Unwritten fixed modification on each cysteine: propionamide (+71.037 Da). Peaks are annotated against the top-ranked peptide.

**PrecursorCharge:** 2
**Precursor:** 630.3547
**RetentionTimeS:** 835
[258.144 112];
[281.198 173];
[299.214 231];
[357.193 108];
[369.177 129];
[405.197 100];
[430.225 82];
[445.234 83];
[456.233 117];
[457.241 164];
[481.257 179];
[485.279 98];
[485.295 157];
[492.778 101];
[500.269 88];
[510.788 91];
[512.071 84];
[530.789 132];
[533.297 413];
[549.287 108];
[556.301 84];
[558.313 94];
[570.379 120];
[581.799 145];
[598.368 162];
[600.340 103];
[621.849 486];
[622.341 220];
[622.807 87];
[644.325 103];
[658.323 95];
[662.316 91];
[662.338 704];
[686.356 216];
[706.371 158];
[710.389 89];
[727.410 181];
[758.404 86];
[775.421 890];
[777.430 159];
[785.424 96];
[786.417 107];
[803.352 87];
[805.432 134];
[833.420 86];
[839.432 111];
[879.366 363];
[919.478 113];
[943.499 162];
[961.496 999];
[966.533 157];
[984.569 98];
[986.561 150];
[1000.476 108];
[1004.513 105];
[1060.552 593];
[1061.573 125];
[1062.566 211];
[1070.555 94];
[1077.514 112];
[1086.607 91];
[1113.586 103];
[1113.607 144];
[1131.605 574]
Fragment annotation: 258.144 [y2-H2O], 281.198 [b3-H2O], 299.214 [b3], 357.193 [int. AVW], 405.197 [y3], 481.257 [y7²⁺], 485.295 [b4], 492.778 [b8²⁺], 500.269 [int. LEKE], 530.789 [y8²⁺], 533.297 [y4], 570.379 [a5], 598.368 [b5], 621.849 [p-NH3²⁺], 644.325 [y5-H2O], 662.338 [y5], 710.389 [b6-NH3], 727.410 [b6], 758.404 [y6-NH3], 775.421 [y6], 943.499 [y7-H2O], 961.496 [y7], 966.533 [b8-H2O], 984.569 [b8], 1060.552 [y8], 1113.586 [b9], 1131.605 [y9]
Possible identities:
1. KAVWLEKEEK: very strong
Mods: none | Monoisotopic mass: 1258.6921 Da | Precursor mass error: +2.1 ppm | Matched intensity: 61% | Cleavages seen: 9 of 9 | From protein: MAP7 domain-containing protein 1 (MAP7D1, Q3KQU3) | Species: Homo sapiens | Measured neutral mass: 1258.695 Da | Residues whose order the peaks leave open: none

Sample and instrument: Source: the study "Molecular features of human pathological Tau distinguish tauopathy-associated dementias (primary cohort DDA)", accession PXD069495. Source organism: Homo sapiens. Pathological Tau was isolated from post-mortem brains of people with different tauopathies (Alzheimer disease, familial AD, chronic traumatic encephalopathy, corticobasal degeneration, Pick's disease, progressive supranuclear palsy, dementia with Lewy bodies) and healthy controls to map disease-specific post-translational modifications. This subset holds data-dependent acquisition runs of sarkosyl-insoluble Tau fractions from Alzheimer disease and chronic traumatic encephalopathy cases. Recorded for this sample: material: cerebral cortex; clinical group: Alzheimer disease; extract: sarkosyl-insoluble fraction. Proteolytic enzyme: trypsin. The mass spectrometer was timsTOF Pro.